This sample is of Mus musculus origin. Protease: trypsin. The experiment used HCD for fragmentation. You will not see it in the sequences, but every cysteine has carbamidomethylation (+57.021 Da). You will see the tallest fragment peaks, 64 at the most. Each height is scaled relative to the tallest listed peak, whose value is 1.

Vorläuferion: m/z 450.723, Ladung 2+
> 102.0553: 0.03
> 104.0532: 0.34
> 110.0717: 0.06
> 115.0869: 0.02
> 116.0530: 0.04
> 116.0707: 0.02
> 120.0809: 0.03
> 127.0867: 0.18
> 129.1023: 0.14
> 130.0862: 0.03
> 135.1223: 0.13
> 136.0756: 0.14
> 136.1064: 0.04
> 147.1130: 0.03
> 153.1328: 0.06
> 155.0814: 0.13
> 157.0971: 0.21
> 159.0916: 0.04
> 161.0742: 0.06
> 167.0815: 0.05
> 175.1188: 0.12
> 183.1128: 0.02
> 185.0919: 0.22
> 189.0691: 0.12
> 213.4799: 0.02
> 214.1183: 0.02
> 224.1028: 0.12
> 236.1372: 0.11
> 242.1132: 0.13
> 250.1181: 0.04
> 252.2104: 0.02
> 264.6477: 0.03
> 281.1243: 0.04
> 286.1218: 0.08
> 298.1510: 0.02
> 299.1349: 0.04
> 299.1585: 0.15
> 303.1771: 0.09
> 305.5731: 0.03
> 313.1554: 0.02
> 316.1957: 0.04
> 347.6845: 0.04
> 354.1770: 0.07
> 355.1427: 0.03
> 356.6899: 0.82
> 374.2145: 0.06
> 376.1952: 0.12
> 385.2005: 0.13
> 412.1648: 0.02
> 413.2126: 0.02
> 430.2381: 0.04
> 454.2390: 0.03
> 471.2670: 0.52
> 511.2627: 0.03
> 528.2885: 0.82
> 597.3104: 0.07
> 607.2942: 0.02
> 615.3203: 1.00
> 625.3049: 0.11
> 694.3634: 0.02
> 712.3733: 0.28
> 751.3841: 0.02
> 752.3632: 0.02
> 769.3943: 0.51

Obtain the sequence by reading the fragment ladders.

The neutral mass of the precursor (m/z 450.723, 2+) is 899.431 Da.

The y-ion series, read from the C-terminus, with a start of 19.018 (water plus a proton):
y1 175.1188: +156.1010 = R
y(n) 303.1771: +128.0583 = possibly Q, or A + G
y(n) 374.2145: +71.0374 = A
y(n) 471.2670: +97.0525 = P
y(n) 528.2885: +57.0215 = G
y(n) 615.3203: +87.0318 = S
y(n) 712.3733: +97.0530 = P
y(n) 769.3943: +57.0210 = G
Whole peptide (MH+) minus the last y ion: 131.04 = M

Series: b; read from: N-terminus; start: a proton (1.007):
b2 189.0691: +188.0618 = possibly G + M, or S + T
b3 286.1218: +97.0527 = P

These steps get as far as MGPSGPA(128.0583 Da)R, leaving the gaps open.

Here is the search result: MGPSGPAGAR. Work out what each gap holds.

128.0583 = GA (calculated 128.059)
Its calculated mass is 899.428 Da, and the precursor gives 899.431.

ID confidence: firm
Fragment ions: 175.1188 (y1), 303.1771 (y3), 374.2145 (y4), 471.2670 (y5), 236.1372 (y5++), 528.2885 (y6), 264.6477 (y6++), 615.3203 (y7), 712.3733 (y8), 356.6899 (y8++), 769.3943 (y9), 385.2005 (y9++), 189.0691 (b2), 286.1218 (b3), 454.2390 (y5-NH3), 511.2627 (y6-NH3), 597.3104 (y7-H2O), 299.1585 (y7-H2O++), 694.3634 (y8-H2O), 347.6845 (y8-H2O++), 751.3841 (y9-H2O), 752.3632 (y9-NH3), 376.1952 (y9-H2O++), 355.1427 (b4-H2O), 412.1648 (b5-H2O), 161.0742 (a2), 127.0867 (internal GP-CO), 155.0814 (internal GP), 157.0971 (internal PS-CO), 167.0815 (internal PS-H2O), 185.0919 (internal PS), 224.1028 (internal GPS-H2O), 242.1132 (internal GPS), 299.1349 (internal GPSG), 104.0532 (imm. M)